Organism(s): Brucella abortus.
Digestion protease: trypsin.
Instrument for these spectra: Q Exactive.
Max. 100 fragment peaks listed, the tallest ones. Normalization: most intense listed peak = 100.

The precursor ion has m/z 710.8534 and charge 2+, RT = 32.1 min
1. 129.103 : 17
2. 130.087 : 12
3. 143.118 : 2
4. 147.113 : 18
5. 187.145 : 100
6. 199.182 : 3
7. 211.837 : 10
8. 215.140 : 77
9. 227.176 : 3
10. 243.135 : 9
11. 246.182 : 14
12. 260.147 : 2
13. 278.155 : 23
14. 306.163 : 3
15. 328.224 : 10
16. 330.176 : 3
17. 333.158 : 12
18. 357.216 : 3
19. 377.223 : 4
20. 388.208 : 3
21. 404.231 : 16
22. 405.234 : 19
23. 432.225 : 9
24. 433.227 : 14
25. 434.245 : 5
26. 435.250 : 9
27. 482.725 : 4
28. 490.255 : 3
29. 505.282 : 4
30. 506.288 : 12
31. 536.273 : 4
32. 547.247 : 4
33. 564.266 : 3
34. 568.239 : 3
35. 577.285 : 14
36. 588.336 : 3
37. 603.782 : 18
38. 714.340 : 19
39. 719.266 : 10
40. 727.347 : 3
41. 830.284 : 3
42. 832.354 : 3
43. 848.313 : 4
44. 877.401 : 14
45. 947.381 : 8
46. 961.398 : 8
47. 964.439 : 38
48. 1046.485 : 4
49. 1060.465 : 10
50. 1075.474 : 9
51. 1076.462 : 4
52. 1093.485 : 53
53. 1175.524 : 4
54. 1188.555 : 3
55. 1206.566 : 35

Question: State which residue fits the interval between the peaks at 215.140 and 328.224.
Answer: The residue mass of leucine or isoleucine (L/I) is 113.084, which matches the gap of 113.084.

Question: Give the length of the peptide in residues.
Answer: Residue count: 12.

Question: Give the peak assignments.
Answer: 147.113 (y1 +K), 246.182 (y2 +V), 490.255 (y4 +DE), 577.285 (y5 +S), 714.340 (y6 +H), 877.401 (y7 +Y), 964.439 (y8 +S), 482.725 (y8++), 1093.485 (y9 +E), 547.247 (y9++), 1206.566 (y10 +I), 603.782 (y10++), 215.140 (b2 +TL), 328.224 (b3 +I), 1046.485 (b9), 1175.524 (b10 +E), 129.103 (y1-H2O), 130.087 (y1-NH3), 357.216 (y3-H2O), 1075.474 (y9-H2O), 1076.462 (y9-NH3), 1188.555 (y10-H2O), 187.145 (a2), 199.182 (internal LI-CO), 227.176 (internal LI), 243.135 (internal IE)

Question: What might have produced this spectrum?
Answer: TLIESYHSDEVK (confidence 0.99)

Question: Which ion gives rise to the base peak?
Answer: m/z 187.145 = a2; the first 2 residues (TL), charge 1+, minus CO.

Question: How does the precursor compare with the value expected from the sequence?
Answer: That is an error of +2.9 ppm, since the calculated m/z is 710.8514.

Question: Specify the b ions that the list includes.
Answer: b2, b3, b9 and b10.

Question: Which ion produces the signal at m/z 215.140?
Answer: m/z 215.140 is assigned as b2, that is, the first 2 residues (TL), charge 1+.